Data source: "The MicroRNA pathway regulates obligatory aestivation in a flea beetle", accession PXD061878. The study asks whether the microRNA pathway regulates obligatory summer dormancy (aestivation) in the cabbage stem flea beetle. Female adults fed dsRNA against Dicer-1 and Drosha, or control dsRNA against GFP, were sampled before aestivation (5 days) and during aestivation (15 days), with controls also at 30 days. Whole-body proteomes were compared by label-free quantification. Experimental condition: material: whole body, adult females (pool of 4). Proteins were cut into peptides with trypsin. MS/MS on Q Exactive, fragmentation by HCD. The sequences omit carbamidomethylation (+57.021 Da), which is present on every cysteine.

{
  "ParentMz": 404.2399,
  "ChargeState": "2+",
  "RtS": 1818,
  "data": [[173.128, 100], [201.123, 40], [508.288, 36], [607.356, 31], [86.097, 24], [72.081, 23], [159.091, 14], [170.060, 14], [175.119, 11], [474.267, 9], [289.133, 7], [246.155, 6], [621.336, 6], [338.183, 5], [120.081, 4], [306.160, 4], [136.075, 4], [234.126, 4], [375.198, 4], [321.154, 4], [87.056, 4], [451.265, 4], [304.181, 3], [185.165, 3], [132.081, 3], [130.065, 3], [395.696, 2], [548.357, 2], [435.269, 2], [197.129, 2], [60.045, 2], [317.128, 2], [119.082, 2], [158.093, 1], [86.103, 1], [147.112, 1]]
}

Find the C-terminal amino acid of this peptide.
Arginine (R).

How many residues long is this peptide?
It has 7 residues.

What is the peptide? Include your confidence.
SLVGLYR
Probability correct: 99%

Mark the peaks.
y1 175.119
y2 338.183
y3 451.265
y4 508.288
y5 607.356
y5++ 304.181
b2 201.123
y1-NH3 158.093
y2-NH3 321.154
a1 60.045
a2 173.128
immonium V 72.081
immonium L/I 86.097
immonium Y 136.075

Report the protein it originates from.
26S proteasome non-ATPase regulatory subunit 1 (PSYICH_LOCUS12569, A0A9P0D726), residues 200 to 206.

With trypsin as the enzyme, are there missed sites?
Count: 0.

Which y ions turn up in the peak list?
y1, y2, y3, y4 and y5.

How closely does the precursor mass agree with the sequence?
Theoretical m/z 404.2398; mass error +0.3 ppm.